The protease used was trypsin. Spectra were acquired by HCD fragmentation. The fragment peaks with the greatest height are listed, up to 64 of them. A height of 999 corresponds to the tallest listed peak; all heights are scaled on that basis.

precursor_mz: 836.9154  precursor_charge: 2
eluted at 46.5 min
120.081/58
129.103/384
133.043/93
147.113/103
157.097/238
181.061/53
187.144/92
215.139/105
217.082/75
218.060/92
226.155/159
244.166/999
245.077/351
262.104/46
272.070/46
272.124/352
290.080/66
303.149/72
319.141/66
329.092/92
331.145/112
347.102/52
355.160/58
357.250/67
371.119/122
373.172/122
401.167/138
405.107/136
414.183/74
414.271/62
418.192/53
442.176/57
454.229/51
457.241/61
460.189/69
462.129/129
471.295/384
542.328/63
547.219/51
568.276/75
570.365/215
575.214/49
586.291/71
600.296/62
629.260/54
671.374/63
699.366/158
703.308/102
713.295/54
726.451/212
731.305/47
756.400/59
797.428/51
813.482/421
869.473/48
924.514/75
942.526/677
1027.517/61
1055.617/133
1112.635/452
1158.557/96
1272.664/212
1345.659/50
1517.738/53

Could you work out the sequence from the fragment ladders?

Neutral precursor mass: 1671.816 Da, from m/z 836.9154 at charge 2+.

Here is the y series, read from the C-terminus and starting from water plus a proton (19.018):
y1 147.113: +128.095 = K
y2 244.166: +97.053 = P
y3 357.250: +113.084 = L/I
y4 414.271: +57.021 = G
y5 471.295: +57.024 = G
y6 570.365: +99.070 = V
y? 726.451: +156.086 = perhaps R, or G + V (order unknown)
y? 813.482: +87.031 = S
y? 942.526: +129.044 = E
y? 1055.617: +113.091 = L/I
y? 1112.635: +57.018 = G
y? 1272.664: +160.029 = C(+57.02)
Gap between the last y ion and the whole peptide (MH+): 400.16 = an unresolved gap

We read the b series from the N-terminus, starting from a proton (1.007):
b? 157.097: +156.090 = perhaps R, or G + V (order unknown)
b? 272.124: +115.027 = D
b? 401.167: +129.043 = E
b? 731.305: +330.138 = an unresolved gap

Combined: {156.090}DEC(+57.02)GLES{156.086}VGGLPK. These steps give only the mass of each gap. Leu and Ile weigh the same, so both are written L.

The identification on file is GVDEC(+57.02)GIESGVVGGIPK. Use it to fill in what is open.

156.090 = GV (calculated 156.090)
156.086 = GV (calculated 156.090)
Its calculated mass is 1671.814 Da, and the precursor gives 1671.816.

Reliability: 0.99
Annotation:
- 129.103: a2
- 133.043: imm(C(cam))
- 147.113: y1
- 157.097: b2
- 217.082: int. ES
- 218.060: int. C(+57.02)G
- 226.155: y2-H2O
- 244.166: y2
- 245.077: int. DE
- 272.070: int. EC(+57.02)-H2O
- 272.124: b3
- 290.080: int. EC(+57.02)
- 329.092: int. EC(+57.02)G-H2O
- 331.145: int. C(+57.02)GI
- 347.102: int. EC(+57.02)G
- 357.250: y3
- 373.172: a4
- 401.167: b4
- 405.107: int. DEC(+57.02)
- 414.271: y4
- 460.189: int. EC(+57.02)GI
- 462.129: int. DEC(+57.02)G
- 471.295: y5
- 570.365: y6
- 703.308: a7
- 713.295: b7-H2O
- 726.451: y8
- 731.305: b7
- 813.482: y9
- 924.514: y10-H2O
- 942.526: y10
- 1055.617: y11
- 1112.635: y12
- 1272.664: y13